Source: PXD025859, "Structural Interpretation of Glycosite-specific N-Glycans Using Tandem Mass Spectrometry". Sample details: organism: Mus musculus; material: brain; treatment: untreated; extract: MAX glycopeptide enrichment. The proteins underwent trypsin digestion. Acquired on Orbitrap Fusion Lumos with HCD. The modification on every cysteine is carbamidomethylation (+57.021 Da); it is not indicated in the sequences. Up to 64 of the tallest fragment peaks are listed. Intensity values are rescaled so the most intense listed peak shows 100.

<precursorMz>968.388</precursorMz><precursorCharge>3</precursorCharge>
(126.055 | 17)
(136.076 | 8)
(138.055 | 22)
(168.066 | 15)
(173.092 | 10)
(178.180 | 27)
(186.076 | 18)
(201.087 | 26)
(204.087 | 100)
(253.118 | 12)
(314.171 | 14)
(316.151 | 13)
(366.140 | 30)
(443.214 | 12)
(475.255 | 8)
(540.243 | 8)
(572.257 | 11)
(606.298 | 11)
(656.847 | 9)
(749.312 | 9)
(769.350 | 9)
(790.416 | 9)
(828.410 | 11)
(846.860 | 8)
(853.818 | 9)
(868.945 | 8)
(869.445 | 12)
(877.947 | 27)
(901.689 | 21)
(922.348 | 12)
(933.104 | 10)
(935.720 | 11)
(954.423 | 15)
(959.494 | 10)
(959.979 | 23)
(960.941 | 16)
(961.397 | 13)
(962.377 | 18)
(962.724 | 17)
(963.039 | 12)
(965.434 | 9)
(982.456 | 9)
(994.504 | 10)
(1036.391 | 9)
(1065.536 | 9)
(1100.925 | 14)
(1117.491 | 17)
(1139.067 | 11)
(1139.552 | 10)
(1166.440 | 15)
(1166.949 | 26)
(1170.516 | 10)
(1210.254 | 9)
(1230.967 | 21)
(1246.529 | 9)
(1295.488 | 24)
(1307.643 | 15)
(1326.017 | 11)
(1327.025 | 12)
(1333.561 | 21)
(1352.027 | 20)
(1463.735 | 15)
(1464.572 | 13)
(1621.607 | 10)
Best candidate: AELEEMEEVHPSDEEEEET[+79.9663]KAESF
Est. probability: 0.55
Competing matches: AELEEMEEVHPS[+79.9663]DEEEEETKAESF (0.30)
Positional isomers that this scan does not fully resolve.
Protein's organism: Mus musculus
Observed mass: 2902.142 Da
Fragment ions (first sequence):
201.087 b2
1166.949 y19²⁺ 13C
1295.488 y21²⁺
1230.967 y20²⁺
901.689 y22³⁺
1352.027 y22²⁺
962.377 precursor-H2O³⁺
1166.440 y19²⁺
1100.925 y18²⁺
314.171 b3
922.348 y15²⁺
443.214 b4
253.118 y2
1326.017 b22²⁺
572.257 b5
935.720 precursor-H3PO4³⁺
173.092 a2
853.818 y14²⁺